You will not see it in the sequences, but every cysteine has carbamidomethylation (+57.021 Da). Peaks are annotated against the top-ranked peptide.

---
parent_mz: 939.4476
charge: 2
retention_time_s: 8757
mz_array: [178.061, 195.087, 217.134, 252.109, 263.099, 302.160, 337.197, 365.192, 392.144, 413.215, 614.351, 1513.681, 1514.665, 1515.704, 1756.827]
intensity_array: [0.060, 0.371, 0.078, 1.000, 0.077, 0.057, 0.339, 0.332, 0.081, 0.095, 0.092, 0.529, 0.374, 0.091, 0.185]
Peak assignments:
195.09 → b2
252.11 → b3
337.20 → a4
365.19 → b4
1513.68 → y13
1515.70 → b14
Proposed sequence: GHGIPFEGNYSGWLESK (90%)
PTMs: none
Formula: C86H120N22O26
Calculated mass: 1876.8744 Da
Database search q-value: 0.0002
Taxon: Pseudomonas aeruginosa
Precursor neutral mass: 1876.881 Da

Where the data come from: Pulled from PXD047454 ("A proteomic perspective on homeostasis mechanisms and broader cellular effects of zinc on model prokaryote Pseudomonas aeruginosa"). The sample under study is from Pseudomonas aeruginosa PAO1. The sample: material: cells; medium: M9 minimal medium; time: 16 h (mid-log phase). Digestion enzyme: trypsin. Measured on Q Exactive.